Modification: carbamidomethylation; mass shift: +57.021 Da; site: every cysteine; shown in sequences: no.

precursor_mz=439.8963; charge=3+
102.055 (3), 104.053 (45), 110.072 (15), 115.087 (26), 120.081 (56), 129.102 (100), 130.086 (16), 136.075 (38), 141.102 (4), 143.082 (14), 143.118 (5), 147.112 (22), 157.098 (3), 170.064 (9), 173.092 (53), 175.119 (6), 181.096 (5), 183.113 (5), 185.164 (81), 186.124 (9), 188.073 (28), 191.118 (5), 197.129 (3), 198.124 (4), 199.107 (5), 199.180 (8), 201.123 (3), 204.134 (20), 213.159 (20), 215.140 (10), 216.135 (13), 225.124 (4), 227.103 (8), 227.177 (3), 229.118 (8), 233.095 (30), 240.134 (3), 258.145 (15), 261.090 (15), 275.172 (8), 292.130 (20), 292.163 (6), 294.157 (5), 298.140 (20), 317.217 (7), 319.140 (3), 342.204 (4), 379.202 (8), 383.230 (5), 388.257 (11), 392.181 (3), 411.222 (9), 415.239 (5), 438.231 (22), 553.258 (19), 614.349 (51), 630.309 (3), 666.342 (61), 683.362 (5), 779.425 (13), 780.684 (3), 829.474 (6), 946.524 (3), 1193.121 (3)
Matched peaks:
ion	m/z
y1-H2O+	129.10
y6+	614.35
Imm-M	104.05
a2+	233.10
y1+	147.11
internal-PEA	298.14
y2+	204.13
y1-NH3+	130.09
b2+	261.09
y4+	388.26
internal-PEAL	411.22
y2-H2O+	186.12
y3+	317.22
y8+	829.47
y8++	415.24
Imm-E	102.06
Plausible peptides: {"MELDSKPEALGK": "confident"}
Chemical formula: C56H96N14O20S
Calculated monoisotopic mass: 1316.6646 Da
Precursor mass error: +1.9 ppm
Neutral mass: 1316.667 Da
Order taken from the database: M1-E2, L3-D4, S5-K6, P7-E8

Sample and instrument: Digested with trypsin. Source instrument: Q Exactive. Fragment m/z values are singly charged equivalents where a charge could be assigned, and as recorded otherwise.